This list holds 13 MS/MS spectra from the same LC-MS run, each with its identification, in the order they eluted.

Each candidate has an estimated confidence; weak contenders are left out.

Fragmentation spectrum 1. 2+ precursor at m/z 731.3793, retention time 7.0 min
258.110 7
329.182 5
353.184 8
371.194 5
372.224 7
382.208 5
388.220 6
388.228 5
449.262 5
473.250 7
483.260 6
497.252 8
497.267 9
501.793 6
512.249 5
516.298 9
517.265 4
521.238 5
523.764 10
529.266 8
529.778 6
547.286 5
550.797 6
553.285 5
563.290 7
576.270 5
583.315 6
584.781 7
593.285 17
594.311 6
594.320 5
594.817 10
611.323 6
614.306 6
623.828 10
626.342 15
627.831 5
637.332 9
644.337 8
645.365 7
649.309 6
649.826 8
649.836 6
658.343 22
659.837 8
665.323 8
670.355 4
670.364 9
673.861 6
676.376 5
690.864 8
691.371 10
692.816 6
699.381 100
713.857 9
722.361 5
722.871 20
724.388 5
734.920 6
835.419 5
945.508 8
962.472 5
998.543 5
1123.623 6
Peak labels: y2-17 258.110, internal GSAL 329.182, y3-17 371.194, b5-18 382.208, y3 388.220, b9^2+ 473.250, y4 517.265, b10-17^2+ 529.266, b11^2+ 594.311, y10^2+ 623.828, y5 645.365, b12-17^2+ 649.826, b12^2+ 658.343, b7 670.364, p-64^2+ 699.381, p-18^2+ 722.361, p-17^2+ 722.871, b9 945.508, y8-64 998.543, b11-64 1123.623
Best hit: AGSALNRM(+15.99)KELQQ, probability 99%
PTMs: oxidation on M8 | Cleavages seen: 7 of 12 | Source protein: Aconitate hydratase, mitochondrial (Aco2, Q99KI0) | Residues the ladder does not order: A1-S3, A4-R7

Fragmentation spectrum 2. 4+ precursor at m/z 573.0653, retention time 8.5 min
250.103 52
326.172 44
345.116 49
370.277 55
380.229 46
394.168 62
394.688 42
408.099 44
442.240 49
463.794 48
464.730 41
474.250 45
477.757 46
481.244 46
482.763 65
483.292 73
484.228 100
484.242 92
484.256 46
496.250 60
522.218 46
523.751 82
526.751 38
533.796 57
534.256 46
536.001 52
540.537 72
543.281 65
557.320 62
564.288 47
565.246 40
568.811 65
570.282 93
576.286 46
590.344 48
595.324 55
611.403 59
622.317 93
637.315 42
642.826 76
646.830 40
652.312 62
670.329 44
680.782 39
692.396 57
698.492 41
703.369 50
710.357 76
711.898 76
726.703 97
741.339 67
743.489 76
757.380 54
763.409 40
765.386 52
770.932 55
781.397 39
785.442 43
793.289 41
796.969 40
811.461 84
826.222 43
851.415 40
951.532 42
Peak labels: y3-18 370.277, b9^2+ 482.763, b4 484.228, p-17^4+ 568.811, y10-17^2+ 590.344, b12-18^2+ 637.315, b6 652.312, b13^2+ 710.357, b14-18^2+ 765.386, y13^2+ 770.932
Best hit: HQAFPAPKSEPTQQPEKKKI, probability 90%
PTMs: none | Cleavages seen: 5 of 19 | Source protein: Atlastin-1 (Atl1, Q8BH66) | Residues the ladder does not order: H1-F4, P5-A6, K8-S9, E10-Q13, Q14-I20

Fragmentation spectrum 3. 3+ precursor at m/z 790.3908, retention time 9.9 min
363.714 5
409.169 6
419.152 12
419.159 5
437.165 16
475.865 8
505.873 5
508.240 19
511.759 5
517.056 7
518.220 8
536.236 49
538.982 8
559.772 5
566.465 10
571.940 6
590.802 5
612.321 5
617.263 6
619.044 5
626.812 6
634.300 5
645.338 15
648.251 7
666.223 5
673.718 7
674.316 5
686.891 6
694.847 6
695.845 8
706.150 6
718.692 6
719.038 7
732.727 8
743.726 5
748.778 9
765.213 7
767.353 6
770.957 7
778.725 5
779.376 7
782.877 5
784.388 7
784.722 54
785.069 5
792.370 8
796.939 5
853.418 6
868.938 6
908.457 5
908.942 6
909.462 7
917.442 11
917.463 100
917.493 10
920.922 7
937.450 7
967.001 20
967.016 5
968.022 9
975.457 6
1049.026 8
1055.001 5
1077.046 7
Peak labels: a4 409.169, b4-18 419.159, b4 437.165, a5 508.240, y9^2+ 511.759, b5-18 518.220, b5 536.236, b10^2+ 559.772, y11^2+ 590.802, b13^2+ 674.316, y13^2+ 694.847, p-18^3+ 784.388, p-17^3+ 784.722, y16^2+ 868.938, y17-18^2+ 908.457, y17-17^2+ 908.942, y17^2+ 917.463, y18^2+ 967.001, b19^2+ 1055.001, y20^2+ 1077.046
Best hit: ESGYVPGYKHAGTYDQKVQGGK, probability 90%
PTMs: none | Cleavages seen: 9 of 21 | Source protein: Tubulin polymerization-promoting protein (Tppp, Q7TQD2) | Residues the ladder does not order: E1-S2, G3-Y4, G7-K9, G12-T13, Y14-Q19, G20-K22

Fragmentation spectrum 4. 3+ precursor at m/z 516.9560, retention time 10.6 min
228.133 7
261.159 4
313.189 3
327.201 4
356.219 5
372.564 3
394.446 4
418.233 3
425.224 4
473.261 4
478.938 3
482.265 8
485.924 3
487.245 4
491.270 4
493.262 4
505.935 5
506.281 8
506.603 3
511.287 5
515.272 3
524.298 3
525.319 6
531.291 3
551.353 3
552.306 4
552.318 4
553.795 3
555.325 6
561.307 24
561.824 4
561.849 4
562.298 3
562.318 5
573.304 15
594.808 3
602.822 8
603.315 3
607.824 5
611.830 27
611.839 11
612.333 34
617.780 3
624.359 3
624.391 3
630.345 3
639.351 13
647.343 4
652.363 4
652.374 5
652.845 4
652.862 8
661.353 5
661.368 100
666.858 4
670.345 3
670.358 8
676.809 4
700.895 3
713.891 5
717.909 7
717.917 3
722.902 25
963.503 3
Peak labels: b2 228.133, y3 261.159, b3 327.201, p-17^3+ 511.287, y11-18^2+ 552.306, y11^2+ 561.307, y6 573.304, y12-18^2+ 602.822, y12-17^2+ 603.315, y12^2+ 611.830, y12^2+ M+1 612.333, y13-18^2+ 652.363, y13-17^2+ 652.845, y13^2+ 661.368, y7 670.358, y14^2+ 717.909
Best hit: NIVTPRTPPPSQGKG, probability 99%
PTMs: none | Cleavages seen: 7 of 14 | Source protein: Myelin basic protein (Mbp, P04370) | Residues the ladder does not order: P5-P8, P10-Q12, G13-G15

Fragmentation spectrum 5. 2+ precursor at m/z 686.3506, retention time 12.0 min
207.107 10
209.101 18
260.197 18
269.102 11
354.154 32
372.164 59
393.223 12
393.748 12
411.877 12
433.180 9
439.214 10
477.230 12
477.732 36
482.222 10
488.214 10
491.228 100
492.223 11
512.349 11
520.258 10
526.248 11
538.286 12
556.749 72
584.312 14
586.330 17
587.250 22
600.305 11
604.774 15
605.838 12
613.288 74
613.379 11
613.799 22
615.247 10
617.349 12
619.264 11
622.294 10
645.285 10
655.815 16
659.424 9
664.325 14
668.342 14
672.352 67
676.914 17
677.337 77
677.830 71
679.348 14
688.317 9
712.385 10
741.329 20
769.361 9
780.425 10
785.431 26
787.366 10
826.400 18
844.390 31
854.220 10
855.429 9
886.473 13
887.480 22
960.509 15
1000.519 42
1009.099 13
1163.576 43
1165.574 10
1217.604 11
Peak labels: b2 209.101, y2 260.197, b3-18 354.154, b3 372.164, y7^2+ 393.223, b9-18^2+ 482.222, b9^2+ 491.228, b10^2+ 556.749, b5 587.250, b11-17^2+ 604.774, b11^2+ 613.288, y6 672.352, p-18^2+ 677.337, p-17^2+ 677.830, b7-18 769.361, y7 785.431, b7 787.366, b8 844.390, y8 886.473, y9 1000.519, y10 1163.576, y11-17 1217.604
Best hit: HAYNTISGHMLK, probability 99%
PTMs: none | Cleavages seen: 10 of 11 | Source protein: Disks large-associated protein 4 (Dlgap4, B1AZP2) | Residues the ladder does not order: H1-A2

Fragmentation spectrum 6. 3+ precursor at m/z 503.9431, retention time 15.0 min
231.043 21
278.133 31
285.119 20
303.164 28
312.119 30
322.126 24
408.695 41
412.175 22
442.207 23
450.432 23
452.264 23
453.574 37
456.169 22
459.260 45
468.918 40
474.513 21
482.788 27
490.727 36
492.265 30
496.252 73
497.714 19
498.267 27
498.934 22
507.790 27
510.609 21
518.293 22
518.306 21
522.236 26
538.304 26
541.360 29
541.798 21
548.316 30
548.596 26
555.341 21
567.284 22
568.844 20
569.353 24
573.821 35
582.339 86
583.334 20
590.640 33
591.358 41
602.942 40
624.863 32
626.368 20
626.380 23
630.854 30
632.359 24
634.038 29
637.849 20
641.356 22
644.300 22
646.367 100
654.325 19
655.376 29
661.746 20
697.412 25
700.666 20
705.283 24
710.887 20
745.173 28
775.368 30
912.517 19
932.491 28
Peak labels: b8^2+ 482.788, b4 496.252, p-17^3+ 498.267, y9^2+ 507.790, b9^2+ 518.306, b10-17^2+ 573.821, b10^2+ 582.339, b11-17^2+ 637.849, b11^2+ 646.367, b12^2+ 710.887
Best hit: (-17.03)-QIRDLKRAAQQEA, probability 99%
PTMs: cyclisation to pyroglutamate on the N-terminus | Cleavages seen: 6 of 12 | Source protein: Calcium-binding protein 39 (Cab39, Q06138) | Residues the ladder does not order: Q1-D4, L5-A8

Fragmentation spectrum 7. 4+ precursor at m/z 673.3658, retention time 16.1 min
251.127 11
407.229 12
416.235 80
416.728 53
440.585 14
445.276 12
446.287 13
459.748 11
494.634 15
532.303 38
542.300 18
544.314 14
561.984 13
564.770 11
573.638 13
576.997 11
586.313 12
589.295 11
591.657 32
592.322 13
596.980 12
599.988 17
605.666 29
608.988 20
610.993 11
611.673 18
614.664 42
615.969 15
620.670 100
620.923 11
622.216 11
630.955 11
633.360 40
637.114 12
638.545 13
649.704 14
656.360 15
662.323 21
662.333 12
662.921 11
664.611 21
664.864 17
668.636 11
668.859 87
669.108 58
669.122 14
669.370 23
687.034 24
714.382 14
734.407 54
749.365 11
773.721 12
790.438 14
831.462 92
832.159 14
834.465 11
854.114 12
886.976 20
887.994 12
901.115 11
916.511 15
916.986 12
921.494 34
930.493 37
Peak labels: y8-18^2+ 407.229, y8^2+ 416.235, y4 445.276, y9^2+ 459.748, y5 532.303, b14^3+ 591.657, b15^3+ 620.670, y6 633.360, p-18^4+ 668.859, p-17^4+ 669.108, y18^3+ 687.034, y7 734.407, y8 831.462, b14^2+ 886.976, b15-18^2+ 921.494, b15^2+ 930.493
Best hit: LSFRKLFRHKDTENSPTTSANLK, probability 90%
PTMs: none | Cleavages seen: 7 of 22 | Source protein: Breast carcinoma-amplified sequence 1 homolog (Bcas1, Q80YN3) | Residues the ladder does not order: L1-K5, L6-N14, A20-K23

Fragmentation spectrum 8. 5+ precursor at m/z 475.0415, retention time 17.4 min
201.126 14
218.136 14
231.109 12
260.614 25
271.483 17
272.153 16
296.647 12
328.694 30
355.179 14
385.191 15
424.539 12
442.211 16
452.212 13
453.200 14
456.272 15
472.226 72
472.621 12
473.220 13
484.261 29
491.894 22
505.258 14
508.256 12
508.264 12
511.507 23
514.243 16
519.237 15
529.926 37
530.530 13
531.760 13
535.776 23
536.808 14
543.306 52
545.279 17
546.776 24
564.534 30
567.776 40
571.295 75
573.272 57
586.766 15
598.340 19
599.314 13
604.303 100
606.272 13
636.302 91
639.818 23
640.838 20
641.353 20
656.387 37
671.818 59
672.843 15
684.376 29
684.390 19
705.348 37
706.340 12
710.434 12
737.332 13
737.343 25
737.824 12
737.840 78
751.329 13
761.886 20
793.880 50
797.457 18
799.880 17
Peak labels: internal NRN 385.191, y10^3+ 424.539, internal SNRN 472.226, internal NRNV 484.261, y12^3+ 491.894, a5 545.279, y9^2+ 567.776, b5 573.272, y10-64^2+ 604.303, y10^2+ 636.302, y11-64^2+ 639.818, y5-64 641.353, y11^2+ 671.818, y5 705.348, y12^2+ 737.343, y13-64^2+ 761.886, y13^2+ 793.880
Best hit: TSNRNVILMAHDGKEHRFM(+15.99)V, probability 90%
PTMs: oxidation on M19 | Cleavages seen: 7 of 19 | Source protein: WD repeat-containing protein 7 (Wdr7, Q920I9) | Residues the ladder does not order: T1-N5, V6-I7, D12-E15, H16-V20

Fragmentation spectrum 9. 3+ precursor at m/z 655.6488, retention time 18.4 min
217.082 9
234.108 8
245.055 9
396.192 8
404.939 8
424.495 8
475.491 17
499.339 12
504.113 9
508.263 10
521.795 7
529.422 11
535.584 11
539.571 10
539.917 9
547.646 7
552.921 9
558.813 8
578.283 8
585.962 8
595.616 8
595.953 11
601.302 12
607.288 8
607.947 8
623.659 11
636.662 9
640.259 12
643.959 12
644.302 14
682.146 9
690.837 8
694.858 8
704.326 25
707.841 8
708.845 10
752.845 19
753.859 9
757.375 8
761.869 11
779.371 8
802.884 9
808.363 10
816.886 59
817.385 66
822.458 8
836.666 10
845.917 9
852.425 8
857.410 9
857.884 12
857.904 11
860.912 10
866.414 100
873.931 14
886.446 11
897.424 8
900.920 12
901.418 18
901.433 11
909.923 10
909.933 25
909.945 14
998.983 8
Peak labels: y2-17 217.082, y2 234.108, y7-18^2+ 396.192, b13^2+ 704.326, b15-17^2+ 808.363, b15^2+ 816.886, b15^2+ M+1 817.385, b16-18^2+ 857.410, b16-17^2+ 857.904, b16^2+ 866.414, y16^2+ 873.931, b17-18^2+ 900.920, b17-17^2+ 901.418, b17^2+ 909.933
Best hit: SMGVRLPDNADHNPQVSQ, probability 90%
PTMs: none | Cleavages seen: 5 of 17 | Source protein: Protein ecdysoneless homolog (Ecd, Q9CS74) | Residues the ladder does not order: S1-M2, G3-N13, P14-Q15

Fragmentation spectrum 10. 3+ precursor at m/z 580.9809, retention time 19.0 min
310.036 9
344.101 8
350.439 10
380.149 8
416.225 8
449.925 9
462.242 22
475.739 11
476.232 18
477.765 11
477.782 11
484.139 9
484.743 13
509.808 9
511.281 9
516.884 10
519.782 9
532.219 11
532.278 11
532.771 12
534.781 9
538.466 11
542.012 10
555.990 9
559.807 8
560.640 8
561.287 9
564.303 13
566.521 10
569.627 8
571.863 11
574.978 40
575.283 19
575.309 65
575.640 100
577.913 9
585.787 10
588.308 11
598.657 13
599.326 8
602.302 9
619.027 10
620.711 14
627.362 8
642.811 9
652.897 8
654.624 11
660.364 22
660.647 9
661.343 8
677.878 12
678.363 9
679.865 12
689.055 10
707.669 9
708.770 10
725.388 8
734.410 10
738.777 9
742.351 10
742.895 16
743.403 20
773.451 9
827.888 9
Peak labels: b9-18^2+ 475.739, b9-17^2+ 476.232, b9^2+ 484.743, b10-18^2+ 532.278, b10-17^2+ 532.771, b11-17^2+ 561.287, y10-17^2+ 564.303, p-18^3+ 574.978, p-17^3+ 575.309, p-17^3+ M+1 575.640, y6 660.364, b13-17^2+ 661.343, y13^2+ 678.363, b7 725.388, y14^2+ 742.895, y14^2+ M+1 743.403, y7 773.451
Best hit: QKEGPGKNELGSILDR, probability 90%
PTMs: none | Cleavages seen: 5 of 15 | Source protein: Ankyrin repeat domain 29 (Ankrd29, D3YVV3) | Residues the ladder does not order: Q1-K2, G4-K7, N8-E9, G11-R16

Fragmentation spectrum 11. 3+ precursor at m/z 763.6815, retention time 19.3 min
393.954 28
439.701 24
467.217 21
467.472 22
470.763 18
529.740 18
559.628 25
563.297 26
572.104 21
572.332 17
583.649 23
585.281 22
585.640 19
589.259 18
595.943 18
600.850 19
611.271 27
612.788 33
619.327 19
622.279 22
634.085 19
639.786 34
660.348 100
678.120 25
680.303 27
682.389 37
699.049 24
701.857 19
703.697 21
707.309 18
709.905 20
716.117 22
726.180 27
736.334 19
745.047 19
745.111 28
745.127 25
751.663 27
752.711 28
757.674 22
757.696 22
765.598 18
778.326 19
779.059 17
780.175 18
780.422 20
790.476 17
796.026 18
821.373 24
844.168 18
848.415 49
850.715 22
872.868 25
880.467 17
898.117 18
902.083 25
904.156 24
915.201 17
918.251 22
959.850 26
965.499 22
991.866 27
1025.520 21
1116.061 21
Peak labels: y4 563.297, y10^2+ 585.281, b13^2+ 611.271, b14^2+ 639.786, y5 660.348, p-18^3+ 757.674, y7 848.415
Best hit: MGSNKGASQAGMTGYGMPRQIM(+15.99), probability 90%
PTMs: oxidation on M22 | Cleavages seen: 6 of 21 | Source protein: Transgelin-3 (Tagln3, Q9R1Q8) | Residues the ladder does not order: M1-M12, G16-M17, R19-M22

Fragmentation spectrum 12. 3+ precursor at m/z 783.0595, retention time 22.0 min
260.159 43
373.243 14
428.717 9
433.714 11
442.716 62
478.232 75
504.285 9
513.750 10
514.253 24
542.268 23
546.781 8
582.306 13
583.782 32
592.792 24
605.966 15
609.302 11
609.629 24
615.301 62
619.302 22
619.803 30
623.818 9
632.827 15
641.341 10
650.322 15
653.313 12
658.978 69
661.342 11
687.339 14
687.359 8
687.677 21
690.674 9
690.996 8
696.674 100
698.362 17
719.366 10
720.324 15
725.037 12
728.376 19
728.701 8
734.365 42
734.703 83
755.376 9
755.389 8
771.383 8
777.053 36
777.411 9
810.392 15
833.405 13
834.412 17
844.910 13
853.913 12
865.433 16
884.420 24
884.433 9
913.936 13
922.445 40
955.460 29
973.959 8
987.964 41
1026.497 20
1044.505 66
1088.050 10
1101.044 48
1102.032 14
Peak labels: y2 260.159, y3 373.243, b9-18^2+ 433.714, b9^2+ 442.716, b10^2+ 478.232, y4 504.285, b11^2+ 513.750, b5 542.268, y9^2+ 546.781, y10^2+ 582.306, b13-18^2+ 583.782, b13^2+ 592.792, b14-18^2+ 619.302, b14-18^2+ M+1 619.803, y11-18^2+ 623.818, y11^2+ 632.827, b6 641.341, y12^2+ 661.342, b7 698.362, y6 728.376, b8 755.376, p-18^3+ 777.053, b17^2+ 810.392, b18-18^2+ 844.910, b18^2+ 853.913, y7 865.433, b9 884.420, b19-17^2+ 913.936, b19^2+ 922.445, b10 955.460, b20^2+ 987.964, b11 1026.497, b21^2+ 1044.505, b22^2+ 1101.044
Best hit: AQRADVGGEAAGTAINHSHMLLQ, probability 99%
PTMs: none | Cleavages seen: 17 of 22 | Source protein: BTB/POZ domain-containing protein 17 (Btbd17, Q9DB72) | Residues the ladder does not order: A1-D5, I15-N16

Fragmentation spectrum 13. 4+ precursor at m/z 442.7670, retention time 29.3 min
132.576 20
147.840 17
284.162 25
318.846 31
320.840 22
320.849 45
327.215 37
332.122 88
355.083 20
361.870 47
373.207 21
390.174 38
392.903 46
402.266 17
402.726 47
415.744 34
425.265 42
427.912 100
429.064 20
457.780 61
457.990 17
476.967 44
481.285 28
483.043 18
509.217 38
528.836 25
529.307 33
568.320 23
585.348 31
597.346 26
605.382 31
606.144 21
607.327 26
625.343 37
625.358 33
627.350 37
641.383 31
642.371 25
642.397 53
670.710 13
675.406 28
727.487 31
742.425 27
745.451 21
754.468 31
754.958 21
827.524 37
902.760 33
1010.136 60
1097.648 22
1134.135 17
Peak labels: b3 327.215, internal STLA 373.207, b13^3+ 427.912, b5 481.285, b6 568.320, a7 597.346, b7-18 607.327, b7 625.343, b13^2+ 641.383, b15-18^2+ 745.451, b15^2+ 754.468, y7 827.524
Best hit: RGLPGSGKSTLARLILE, probability 90%
PTMs: none | Cleavages seen: 7 of 16 | Source protein: 2',3'-cyclic-nucleotide 3'-phosphodiesterase (Cnp, P16330) | Residues the ladder does not order: R1-L3, P4-G5, K8-T10, L11-R13, L16-E17

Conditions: The material is from Mus musculus. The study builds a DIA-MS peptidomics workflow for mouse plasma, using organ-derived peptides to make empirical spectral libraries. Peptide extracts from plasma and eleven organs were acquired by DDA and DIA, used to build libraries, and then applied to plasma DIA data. The sample: material: cerebellum; extract: endogenous peptide extract. Proteolytic digestion was not part of the sample preparation. MS used: timsTOF HT.